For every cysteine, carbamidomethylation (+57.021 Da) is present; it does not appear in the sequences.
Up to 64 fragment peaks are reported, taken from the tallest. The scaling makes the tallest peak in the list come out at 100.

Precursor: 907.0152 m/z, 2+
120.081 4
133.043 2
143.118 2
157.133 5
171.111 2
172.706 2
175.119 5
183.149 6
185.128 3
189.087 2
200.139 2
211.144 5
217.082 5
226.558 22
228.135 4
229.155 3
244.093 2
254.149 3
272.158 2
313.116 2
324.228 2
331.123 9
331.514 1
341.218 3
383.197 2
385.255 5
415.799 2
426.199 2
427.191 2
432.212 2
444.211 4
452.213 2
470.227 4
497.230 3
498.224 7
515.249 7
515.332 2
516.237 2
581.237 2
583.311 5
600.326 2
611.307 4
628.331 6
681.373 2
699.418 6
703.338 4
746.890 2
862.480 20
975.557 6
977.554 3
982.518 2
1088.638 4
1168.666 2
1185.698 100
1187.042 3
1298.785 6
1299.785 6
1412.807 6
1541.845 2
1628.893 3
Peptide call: LASENLPLIYTVNPLR
Confidence in the match: almost certain
Mods: none
Molecular formula: C83H137N21O24
Share of listed intensity explained: 74%
Source protein: Peptide ABC transporter substrate-binding protein (CBS1_06675, A0ABX5QSF3)
Protein's organism: Fervidobacterium changbaicum
Annotated peaks:
1185.698: y10
862.480: y7
331.123: internal SEN
515.249: b5
498.224: b5-NH3
975.557: y8
1299.785: y11 M+1
183.149: internal LP-CO
1412.807: y12
628.331: b6
1298.785: y11
699.418: y6
217.082: internal SE
211.144: internal LP
385.255: y3
157.133: a2
175.119: y1
1088.638: y9
228.135: internal NL
611.307: b6-NH3
185.128: b2
497.230: b5-H2O
254.149: b3-H2O
1628.893: y14
383.197: b4-H2O
313.116: internal SEN-H2O
244.093: internal EN
1168.666: y10-NH3
324.228: internal LPL
189.087: internal SE-CO
1541.845: y13
272.158: b3
200.139: internal NL-CO

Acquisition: In terms of species, the sample is from Fervidobacterium changbaicum. Experimental condition: strain: CBS-1; genome: CP026721. Peptides were generated by digestion with trypsin. Spectra from Orbitrap Exploris 480.